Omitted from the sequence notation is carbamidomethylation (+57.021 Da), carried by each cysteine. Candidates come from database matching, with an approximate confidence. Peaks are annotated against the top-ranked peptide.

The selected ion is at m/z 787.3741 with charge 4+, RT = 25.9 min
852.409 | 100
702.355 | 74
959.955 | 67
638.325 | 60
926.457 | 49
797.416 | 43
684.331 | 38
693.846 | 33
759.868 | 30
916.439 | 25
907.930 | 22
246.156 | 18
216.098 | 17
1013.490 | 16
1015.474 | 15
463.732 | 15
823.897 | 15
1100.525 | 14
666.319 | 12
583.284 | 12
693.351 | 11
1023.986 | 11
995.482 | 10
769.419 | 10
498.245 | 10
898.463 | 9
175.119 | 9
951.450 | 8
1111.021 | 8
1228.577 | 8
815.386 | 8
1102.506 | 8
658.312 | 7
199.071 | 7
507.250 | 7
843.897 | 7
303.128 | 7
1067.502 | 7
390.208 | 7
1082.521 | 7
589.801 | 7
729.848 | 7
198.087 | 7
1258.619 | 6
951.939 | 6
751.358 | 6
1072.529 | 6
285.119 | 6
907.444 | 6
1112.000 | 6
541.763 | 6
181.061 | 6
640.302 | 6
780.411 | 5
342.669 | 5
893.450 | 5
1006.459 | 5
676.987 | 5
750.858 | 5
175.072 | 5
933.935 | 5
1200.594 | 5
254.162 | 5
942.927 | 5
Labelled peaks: {"y15^2": 852.409, "y12^2": 702.355, "y17^2": 959.955, "y11^2": 638.325, "b8": 926.457, "b7": 797.416, "b6": 684.331, "y12-NH3^2": 693.846, "y13^2": 759.868, "y16^2": 916.439, "y16-NH3^2": 907.930, "y2": 246.156, "internal-SQ": 216.098, "b9": 1013.490, "y18-NH3^2": 1015.474, "b8^2": 463.732, "y14^2": 823.897, "b10": 1100.525, "b6-H2O": 666.319, "b5": 583.284, "y12-H2O^2": 693.351, "y18^2": 1023.986, "b9-H2O": 995.482, "a7": 769.419, "b9-H2O^2": 498.245, "a8": 898.463, "y1": 175.119, "y17-NH3^2": 951.450, "y20^2": 1111.021, "b11": 1228.577, "y14-NH3^2": 815.386, "y20-NH3^2": 1102.506, "b12^2": 658.312, "b9^2": 507.250, "y15-NH3^2": 843.897, "internal-SSQ": 303.128, "y19^2": 1067.502, "b7-H2O^2": 390.208, "b10-H2O": 1082.521, "y10^2": 589.801, "internal-SQ-H2O": 198.087, "y11-NH3": 1258.619, "y13-NH3^2": 751.358, "a10": 1072.529, "internal-SSQ-H2O": 285.119, "y16-H2O^2": 907.444, "b10-H2O^2": 541.763, "y17^3": 640.302, "b6^2": 342.669, "y7": 893.450, "b14^2": 750.858, "internal-SS": 175.072, "a11": 1200.594, "b2": 254.162}
Proposed sequence: RPEAETLESSQSQGQDQPGVEFQSREAR
Estimated probability: 99%
Modifications: none | Calculated mass: 3145.4661 Da | Precursor mass error: +0.4 ppm | Bonds covered: 18 of 27 | Observed mass: 3145.467 Da | Order taken from the database: R1-P2, E3-E5, G19-E21, F22-E26

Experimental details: Experimental condition: run type: standard. Acquired with HCD fragmentation. The peptides are synthetic standards.